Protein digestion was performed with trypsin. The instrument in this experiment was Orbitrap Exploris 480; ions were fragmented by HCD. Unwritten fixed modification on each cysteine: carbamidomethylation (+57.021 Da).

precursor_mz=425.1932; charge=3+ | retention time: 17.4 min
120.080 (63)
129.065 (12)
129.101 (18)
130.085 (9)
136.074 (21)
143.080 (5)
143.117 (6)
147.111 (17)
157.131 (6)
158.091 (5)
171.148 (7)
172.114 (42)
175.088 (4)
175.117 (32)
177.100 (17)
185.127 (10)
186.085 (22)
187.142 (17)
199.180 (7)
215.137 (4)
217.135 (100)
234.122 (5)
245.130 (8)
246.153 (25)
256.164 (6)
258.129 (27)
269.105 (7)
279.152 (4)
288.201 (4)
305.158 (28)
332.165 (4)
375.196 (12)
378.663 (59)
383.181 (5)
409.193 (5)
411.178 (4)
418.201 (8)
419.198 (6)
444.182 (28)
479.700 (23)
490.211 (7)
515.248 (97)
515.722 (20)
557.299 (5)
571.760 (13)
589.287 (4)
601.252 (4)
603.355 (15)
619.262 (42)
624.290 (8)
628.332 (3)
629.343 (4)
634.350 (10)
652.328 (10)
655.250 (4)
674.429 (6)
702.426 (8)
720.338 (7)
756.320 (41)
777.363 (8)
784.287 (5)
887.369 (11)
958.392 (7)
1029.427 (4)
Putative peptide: MIAAMHEDEAR - 99%
Chemical formula: C51H84N16O18S2 | Matched intensity: 44% | Cleavages seen: 9 of 10 | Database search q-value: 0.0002 | Residues the ladder does not order: E7-D8
Ions assigned: 143.08 (int(AA)), 157.13 (int(IA-28)), 158.09 (y1-17), 175.12 (y1), 185.13 (int(IA)), 217.14 (a2), 245.13 (b2), 246.15 (y2), 256.16 (int(IAA)), 269.11 (int(MH)), 375.20 (y3), 378.66 (y6^2+), 411.18 (int(AAMH)), 444.18 (y7^2+), 479.70 (y8^2+), 571.76 (y10^2+), 601.25 (y5-18), 619.26 (y5), 756.32 (y6), 887.37 (y7), 958.39 (y8), 1029.43 (y9)